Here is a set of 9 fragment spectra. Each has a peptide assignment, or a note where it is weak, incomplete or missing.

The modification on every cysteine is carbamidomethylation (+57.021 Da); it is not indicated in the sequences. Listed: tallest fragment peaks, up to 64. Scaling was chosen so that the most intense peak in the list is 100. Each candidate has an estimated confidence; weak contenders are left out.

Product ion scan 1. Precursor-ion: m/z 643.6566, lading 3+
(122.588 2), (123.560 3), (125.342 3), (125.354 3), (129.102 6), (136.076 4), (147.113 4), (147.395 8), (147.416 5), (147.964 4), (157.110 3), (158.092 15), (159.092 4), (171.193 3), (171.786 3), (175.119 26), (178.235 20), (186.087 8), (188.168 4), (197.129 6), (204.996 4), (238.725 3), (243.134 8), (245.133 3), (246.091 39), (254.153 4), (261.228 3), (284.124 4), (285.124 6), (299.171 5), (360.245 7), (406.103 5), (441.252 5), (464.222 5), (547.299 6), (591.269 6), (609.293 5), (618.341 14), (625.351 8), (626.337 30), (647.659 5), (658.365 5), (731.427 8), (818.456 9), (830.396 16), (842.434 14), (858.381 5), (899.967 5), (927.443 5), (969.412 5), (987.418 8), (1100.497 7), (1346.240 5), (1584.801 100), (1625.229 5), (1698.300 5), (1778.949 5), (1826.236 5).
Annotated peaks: {"y_1-H2O": 129.102, "y_1": 147.113, "b_2": 246.091, "y_8^2": 464.222, "int(PFRIGS)": 658.365, "y_7": 830.396, "y_15^2": 842.434, "y_8": 927.443, "y_14": 1584.801}
First choice: MNVPFRIGSPPNDDLEK 90%
Elemental formula: C84H133N23O27S | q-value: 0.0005 | Precursor neutral mass: 1927.948 Da

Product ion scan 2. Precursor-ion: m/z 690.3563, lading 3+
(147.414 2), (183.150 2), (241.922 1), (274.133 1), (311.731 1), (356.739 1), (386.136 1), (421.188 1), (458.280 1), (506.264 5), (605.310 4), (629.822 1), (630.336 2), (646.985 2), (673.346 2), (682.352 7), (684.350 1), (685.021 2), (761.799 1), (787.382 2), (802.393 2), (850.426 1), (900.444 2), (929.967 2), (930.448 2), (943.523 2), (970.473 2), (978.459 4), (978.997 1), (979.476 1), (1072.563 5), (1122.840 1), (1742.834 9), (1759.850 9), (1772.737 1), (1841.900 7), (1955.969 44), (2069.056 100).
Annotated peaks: {"a_2": 183.150, "y_11^2": 629.822, "p-H2O^3": 684.350, "y_14^2": 787.382, "y_16^2": 929.967, "y_15-NH3": 1742.834, "y_15": 1759.850, "y_16-NH3": 1841.900, "y_17": 1955.969, "p": 2069.056}
First choice: IPVWEADREAASTSQRPR 90%
Elemental formula: C88H141N29O29 | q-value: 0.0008 | Organism: Trichoplusia ni | Precursor neutral mass: 2068.047 Da

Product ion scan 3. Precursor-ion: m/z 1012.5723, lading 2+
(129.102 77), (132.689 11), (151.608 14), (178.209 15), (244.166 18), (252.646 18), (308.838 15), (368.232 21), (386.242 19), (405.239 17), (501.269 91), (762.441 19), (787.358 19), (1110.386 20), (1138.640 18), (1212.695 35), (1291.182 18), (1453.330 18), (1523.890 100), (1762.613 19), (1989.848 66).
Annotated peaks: {"y_1-H2O": 129.102, "y_2": 244.166, "b_4-H2O": 368.232, "b_4": 386.242, "b_5": 501.269, "y_14^2": 762.441, "y_10-NH3": 1138.640, "y_11": 1212.695, "y_14": 1523.890}
First choice: TGKVDPTLGQQITVVDKPK 60%; or none of these 40%
Precursor neutral mass: 2023.130 Da

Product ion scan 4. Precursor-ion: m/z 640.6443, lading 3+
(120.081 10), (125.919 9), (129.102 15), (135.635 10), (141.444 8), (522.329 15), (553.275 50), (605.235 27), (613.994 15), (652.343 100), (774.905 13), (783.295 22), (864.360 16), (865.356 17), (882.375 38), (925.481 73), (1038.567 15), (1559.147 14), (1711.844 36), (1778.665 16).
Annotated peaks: {"y_4": 553.275, "y_5": 652.343, "b_8": 783.295, "b_9-H2O": 864.360, "b_9-NH3": 865.356, "b_9": 882.375, "y_8": 925.481, "y_9": 1038.567}
First choice: ASGHNDNSVISSVVYTNR 90%
Elemental formula: C79H126N26O30 | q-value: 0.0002 | Organism: Trichoplusia ni | Precursor neutral mass: 1918.911 Da

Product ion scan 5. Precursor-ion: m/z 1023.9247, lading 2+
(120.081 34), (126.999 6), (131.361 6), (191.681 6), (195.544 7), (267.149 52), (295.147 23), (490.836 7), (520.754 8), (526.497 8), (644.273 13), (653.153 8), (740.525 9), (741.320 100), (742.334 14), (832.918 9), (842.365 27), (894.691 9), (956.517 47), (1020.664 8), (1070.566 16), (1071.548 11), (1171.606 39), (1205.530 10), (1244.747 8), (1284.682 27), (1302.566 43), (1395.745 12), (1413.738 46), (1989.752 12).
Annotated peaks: {"immonium F": 120.081, "a_2": 267.149, "b_2": 295.147, "y_5": 644.273, "y_6": 741.320, "y_7": 842.365, "y_10": 1205.530, "y_11": 1302.566}
First choice: FFESM[Oxidation]SPTFDTPPHFDE 90%
Elemental formula: C94H123N19O31S | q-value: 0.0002 | Organism: Trichoplusia ni | Precursor neutral mass: 2045.835 Da

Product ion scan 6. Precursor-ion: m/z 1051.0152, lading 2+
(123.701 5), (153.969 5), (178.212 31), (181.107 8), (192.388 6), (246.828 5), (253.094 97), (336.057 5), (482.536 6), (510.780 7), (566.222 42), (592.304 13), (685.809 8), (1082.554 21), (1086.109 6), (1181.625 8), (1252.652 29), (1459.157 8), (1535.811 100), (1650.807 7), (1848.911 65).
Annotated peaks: {"b_2": 253.094, "b_5": 566.222, "y_5": 592.304, "y_9": 1082.554, "y_10": 1181.625, "y_11": 1252.652, "y_14": 1535.811, "y_15": 1650.807, "y_17": 1848.911}
First choice: HDPTDPSVAVVLYDTSTQR 90%
Elemental formula: C90H141N25O33 | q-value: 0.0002 | Organism: Trichoplusia ni | Precursor neutral mass: 2100.016 Da

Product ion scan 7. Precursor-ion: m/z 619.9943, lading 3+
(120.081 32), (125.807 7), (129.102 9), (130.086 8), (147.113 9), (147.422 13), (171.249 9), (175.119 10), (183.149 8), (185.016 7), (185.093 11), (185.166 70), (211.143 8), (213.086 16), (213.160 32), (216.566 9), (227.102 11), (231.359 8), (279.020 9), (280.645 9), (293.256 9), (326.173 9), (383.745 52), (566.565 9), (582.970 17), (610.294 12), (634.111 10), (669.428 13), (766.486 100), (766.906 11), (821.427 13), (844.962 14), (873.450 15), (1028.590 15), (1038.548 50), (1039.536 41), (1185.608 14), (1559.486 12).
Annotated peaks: {"immonium F": 120.081, "y_1-H2O": 129.102, "y_1-NH3": 130.086, "y_1": 147.113, "a_2": 183.149, "b_2": 211.143, "b_3": 326.173, "y_13^2": 766.906, "y_9": 1038.548, "y_10": 1185.608}
First choice: IPDPIHFPEIMHNVAK 90%
Elemental formula: C86H132N22O22S | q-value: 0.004 | Organism: Trichoplusia ni | Precursor neutral mass: 1856.961 Da

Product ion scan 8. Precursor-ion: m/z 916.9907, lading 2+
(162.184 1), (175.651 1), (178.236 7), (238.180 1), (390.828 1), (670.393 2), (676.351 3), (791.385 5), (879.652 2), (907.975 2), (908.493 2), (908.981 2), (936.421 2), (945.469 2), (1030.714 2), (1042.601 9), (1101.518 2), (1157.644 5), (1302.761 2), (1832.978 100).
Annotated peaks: {"b_6": 676.351, "b_7": 791.385, "p-H2O^2": 907.975, "p-NH3^2": 908.493, "y_11": 1042.601, "y_12": 1157.644, "p": 1832.978}
First choice: VRAPHDDGALAGQTGVLR 60%; or none of these 40%
Precursor neutral mass: 1831.967 Da

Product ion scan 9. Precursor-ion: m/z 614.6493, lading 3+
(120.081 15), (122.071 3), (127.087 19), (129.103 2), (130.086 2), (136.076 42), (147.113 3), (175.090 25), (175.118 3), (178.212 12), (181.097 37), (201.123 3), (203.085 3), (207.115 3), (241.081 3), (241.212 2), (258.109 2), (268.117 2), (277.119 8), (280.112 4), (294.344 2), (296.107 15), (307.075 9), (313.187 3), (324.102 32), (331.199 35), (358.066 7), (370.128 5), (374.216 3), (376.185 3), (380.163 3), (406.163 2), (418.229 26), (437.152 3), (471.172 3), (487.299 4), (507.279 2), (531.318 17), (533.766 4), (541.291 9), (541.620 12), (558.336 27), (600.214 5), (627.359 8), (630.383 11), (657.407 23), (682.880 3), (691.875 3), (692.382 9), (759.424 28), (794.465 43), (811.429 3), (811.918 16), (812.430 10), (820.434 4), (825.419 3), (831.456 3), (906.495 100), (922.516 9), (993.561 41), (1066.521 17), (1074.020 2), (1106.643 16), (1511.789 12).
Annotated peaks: {"immonium F": 120.081, "a_2": 175.090, "y_1": 175.118, "b_2": 203.085, "int(IAQ)": 313.187, "y_3": 374.216, "int(EEF)": 406.163, "y_4": 487.299, "y_5": 558.336, "y_11^2": 627.359, "y_6": 657.407, "y_12-H2O^2": 682.880, "y_12^2": 691.875, "y_7": 794.465, "y_14-H2O^2": 811.429, "y_14-NH3^2": 811.918, "y_14^2": 820.434, "b_15-H2O^2": 825.419, "y_8": 922.516, "y_9": 993.561, "y_10": 1106.643, "y_13": 1511.789}
First choice: AMQEEFIAQHVALQAR 99%
Elemental formula: C80H128N24O24S | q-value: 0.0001 | Precursor neutral mass: 1840.926 Da

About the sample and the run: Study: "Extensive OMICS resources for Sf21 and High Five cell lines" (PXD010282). The study covers Spodoptera frugiperda and Trichoplusia ni. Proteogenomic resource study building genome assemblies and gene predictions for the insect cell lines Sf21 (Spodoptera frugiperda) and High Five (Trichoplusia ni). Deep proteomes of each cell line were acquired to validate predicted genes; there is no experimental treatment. Proteins were cut into peptides with trypsin. The software merged each recognised isotope cluster into one peak at charge 1.